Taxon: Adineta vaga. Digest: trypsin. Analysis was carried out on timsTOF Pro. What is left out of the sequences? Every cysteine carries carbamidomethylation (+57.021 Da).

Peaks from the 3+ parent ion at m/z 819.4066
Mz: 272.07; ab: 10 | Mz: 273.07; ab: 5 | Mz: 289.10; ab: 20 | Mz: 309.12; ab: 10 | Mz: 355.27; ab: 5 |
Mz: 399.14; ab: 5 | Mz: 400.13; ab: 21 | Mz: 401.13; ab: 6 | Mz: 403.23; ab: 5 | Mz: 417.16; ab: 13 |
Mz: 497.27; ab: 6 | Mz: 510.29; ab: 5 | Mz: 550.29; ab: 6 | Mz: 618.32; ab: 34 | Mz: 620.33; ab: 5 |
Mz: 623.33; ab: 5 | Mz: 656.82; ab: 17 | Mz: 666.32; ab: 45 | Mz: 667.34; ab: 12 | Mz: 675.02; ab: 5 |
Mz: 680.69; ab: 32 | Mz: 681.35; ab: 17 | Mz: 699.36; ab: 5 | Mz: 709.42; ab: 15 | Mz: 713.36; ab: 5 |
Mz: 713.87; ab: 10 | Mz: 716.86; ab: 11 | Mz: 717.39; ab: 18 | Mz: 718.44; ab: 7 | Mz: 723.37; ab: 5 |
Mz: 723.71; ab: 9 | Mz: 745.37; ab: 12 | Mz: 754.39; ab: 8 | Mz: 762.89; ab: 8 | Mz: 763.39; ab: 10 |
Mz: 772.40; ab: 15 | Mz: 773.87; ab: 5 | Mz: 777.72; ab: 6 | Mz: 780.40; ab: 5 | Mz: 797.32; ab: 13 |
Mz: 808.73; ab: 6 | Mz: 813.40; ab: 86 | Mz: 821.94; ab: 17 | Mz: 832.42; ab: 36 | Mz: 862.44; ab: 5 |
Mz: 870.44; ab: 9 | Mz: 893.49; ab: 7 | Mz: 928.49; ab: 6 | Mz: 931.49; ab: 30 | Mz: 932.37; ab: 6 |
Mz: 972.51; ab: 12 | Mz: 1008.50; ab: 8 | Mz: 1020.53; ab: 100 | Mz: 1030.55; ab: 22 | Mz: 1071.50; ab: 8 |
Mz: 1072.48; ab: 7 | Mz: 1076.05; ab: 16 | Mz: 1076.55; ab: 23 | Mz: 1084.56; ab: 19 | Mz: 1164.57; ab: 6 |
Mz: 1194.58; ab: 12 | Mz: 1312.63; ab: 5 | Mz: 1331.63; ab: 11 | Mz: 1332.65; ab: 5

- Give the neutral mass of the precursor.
  Using (m/z − 1.00728) × 3, the mass is 2455.198 Da.

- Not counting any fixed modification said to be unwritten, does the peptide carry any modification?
  No modification to report.

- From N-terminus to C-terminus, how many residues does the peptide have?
  Peptide length = 21 residues.

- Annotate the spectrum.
  y4+ at 550.29, y5+ at 681.35, y6+ at 780.40, y7+ at 893.49, y8+ at 1008.50, y10+ at 1194.58, y11+ at 1331.63, y11++ at 666.32, y13++ at 772.40, y14++ at 821.94, y16++ at 928.49, y18++ at 1020.53, y18+++ at 680.69, y19++ at 1084.56, y19+++ at 723.37, y20++ at 1164.57, b2+ at 289.10, b3+ at 417.16, y6-NH3+ at 763.39, y19-NH3++ at 1076.05, b2-NH3+ at 272.07, b3-H2O+ at 399.14, b3-NH3+ at 400.13, b7-NH3+ at 797.32, precursor-H2O+++ at 813.40, internal PSNVV at 497.27, y19-NH3++ iso1 at 1076.55

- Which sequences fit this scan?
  {"QCQPSNVVLVHGEDLVMDFLR": "99%"}